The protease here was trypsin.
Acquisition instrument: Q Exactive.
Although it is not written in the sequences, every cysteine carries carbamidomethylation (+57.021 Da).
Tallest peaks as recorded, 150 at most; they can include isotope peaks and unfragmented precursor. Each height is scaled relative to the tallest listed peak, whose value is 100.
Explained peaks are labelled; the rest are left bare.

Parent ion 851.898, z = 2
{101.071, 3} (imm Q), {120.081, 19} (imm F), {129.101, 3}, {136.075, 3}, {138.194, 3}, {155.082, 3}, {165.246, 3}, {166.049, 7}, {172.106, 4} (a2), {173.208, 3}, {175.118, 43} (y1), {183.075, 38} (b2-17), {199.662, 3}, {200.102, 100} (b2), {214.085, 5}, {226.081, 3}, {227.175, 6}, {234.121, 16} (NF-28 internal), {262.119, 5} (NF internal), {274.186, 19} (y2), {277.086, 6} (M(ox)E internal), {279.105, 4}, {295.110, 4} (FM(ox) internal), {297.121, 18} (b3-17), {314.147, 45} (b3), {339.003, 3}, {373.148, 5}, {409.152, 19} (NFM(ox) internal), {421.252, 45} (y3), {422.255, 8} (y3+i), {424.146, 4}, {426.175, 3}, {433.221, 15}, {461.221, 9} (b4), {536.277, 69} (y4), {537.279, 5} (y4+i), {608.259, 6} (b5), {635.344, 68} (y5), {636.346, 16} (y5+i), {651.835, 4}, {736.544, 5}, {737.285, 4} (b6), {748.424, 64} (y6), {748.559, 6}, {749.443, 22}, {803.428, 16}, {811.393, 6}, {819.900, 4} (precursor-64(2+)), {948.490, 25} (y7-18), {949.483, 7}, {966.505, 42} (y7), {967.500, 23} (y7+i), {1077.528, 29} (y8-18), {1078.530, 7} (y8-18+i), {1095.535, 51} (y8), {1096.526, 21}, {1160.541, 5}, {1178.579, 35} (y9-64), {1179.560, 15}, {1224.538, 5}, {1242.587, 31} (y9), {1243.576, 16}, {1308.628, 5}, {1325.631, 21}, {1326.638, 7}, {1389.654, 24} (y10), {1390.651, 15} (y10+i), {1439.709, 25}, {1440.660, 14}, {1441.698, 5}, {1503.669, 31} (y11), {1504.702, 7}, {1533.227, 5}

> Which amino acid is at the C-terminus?
Arginine, R.

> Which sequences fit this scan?
AQNFM(ox)EW(diox)IVDFVR (90%)

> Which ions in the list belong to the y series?
y1, y2, y3, y4, y5, y6, y7, y8, y9, y10 and y11.

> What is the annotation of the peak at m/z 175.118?
Ion y1 is the peak at m/z 175.118: the last residue (R), charge 1+.